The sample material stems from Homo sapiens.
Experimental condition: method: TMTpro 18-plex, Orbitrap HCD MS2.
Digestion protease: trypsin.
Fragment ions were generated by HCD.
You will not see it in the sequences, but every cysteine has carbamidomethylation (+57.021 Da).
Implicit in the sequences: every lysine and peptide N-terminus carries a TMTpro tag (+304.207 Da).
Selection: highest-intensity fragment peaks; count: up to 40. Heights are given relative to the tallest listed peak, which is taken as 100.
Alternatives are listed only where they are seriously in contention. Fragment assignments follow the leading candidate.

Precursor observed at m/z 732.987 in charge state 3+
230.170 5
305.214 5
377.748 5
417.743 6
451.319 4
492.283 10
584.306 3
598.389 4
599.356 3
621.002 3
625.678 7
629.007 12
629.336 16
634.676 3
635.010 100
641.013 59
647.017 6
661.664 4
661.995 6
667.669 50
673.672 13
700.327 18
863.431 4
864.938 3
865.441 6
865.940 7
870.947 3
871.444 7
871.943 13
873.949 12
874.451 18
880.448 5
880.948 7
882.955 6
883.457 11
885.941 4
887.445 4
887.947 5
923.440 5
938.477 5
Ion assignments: 451.319 is y1; 598.389 is y2; 377.748 is y3^2+; 492.283 is y5^2+; 584.306 is y7-H3PO4^2+; 700.327 is parent-H3PO4^3+; 305.214 is tag ion
Best candidate: S(+79.97)RS(+79.97)HS(+79.97)DNDRFK - 0.65 or anything else - 0.35